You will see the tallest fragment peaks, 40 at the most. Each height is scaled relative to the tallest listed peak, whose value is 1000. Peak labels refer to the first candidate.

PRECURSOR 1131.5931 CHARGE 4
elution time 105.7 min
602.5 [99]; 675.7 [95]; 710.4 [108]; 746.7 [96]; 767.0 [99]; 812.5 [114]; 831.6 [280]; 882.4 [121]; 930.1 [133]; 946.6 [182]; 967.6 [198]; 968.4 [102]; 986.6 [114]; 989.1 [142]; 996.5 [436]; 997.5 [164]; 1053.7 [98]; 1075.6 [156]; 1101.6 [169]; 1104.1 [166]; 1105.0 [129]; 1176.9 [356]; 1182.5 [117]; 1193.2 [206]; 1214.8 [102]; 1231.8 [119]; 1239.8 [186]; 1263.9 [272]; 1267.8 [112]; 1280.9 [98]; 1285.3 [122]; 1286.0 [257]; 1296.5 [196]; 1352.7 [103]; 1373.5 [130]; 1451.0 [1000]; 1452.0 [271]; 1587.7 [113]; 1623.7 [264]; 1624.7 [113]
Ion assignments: [(831.6, "y7"), (946.6, "y8 +D"), (746.7, "y10(2+) +LK(+304.21)"), (989.1, "y14(2+)"), (1053.7, "y15(2+) +E"), (1104.1, "y16(2+) +T"), (1182.5, "y18(2+) +VG"), (1239.8, "y19(2+) +D"), (1352.7, "y21(2+) +IL"), (1451.0, "y23(2+) +PV"), (1587.7, "y25(2+) +C(+57.02)L"), (1176.9, "y28(3+) +PQE"), (1214.8, "y29(3+) +N"), (1373.5, "y34(3+)"), (882.4, "b6"), (996.5, "b7 +N"), (1623.7, "b12"), (812.5, "b12(2+)"), (1075.6, "b8-18"), (1296.5, "y20(2+) or y32(3+)"), (997.5, "b7+i"), (1624.7, "b12+i")]
Candidates:
* (+304.21)-TAC(+57.02)GGMNPQEC(+57.02)LPVILDVGTENEELLK(+304.21)DPLYIGLR (90%)
Mods: a TMTpro tag on the N-terminus, carbamidomethylation on C3, carbamidomethylation on C11 and a TMTpro tag on K27
Formula: C185[13C]14H326N46[15N]4O62S3
Calculated mass: 4522.3407 Da
Mass error: +0.6 ppm
Intensity explained: 63%
Bond coverage: 14 of 34
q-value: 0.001
Source protein: NADP-dependent malic enzyme (ME1, P48163)
Location: 178-212
Organism: Homo sapiens
Measured neutral mass: 4522.343 Da
Cleavage: one end was not made by the enzyme
Residues the ladder does not order: A2-M6, P8-E10, C11-L12, P13-V14, V18-G19, N22-L25, L26-K27, P29-R35

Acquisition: The sample comes from Homo sapiens. Recorded for this sample: material: retina (macular punch inferior to fovea); mixed in multiplex: post-mortem interval 12 h and 18 h, 7 donors; fraction: high pH fraction 27% acetonitrile. Protein cleavage by trypsin. Spectra were acquired by CID fragmentation; the instrument was Orbitrap Eclipse. Fragment m/z values are accurate only to about 0.5.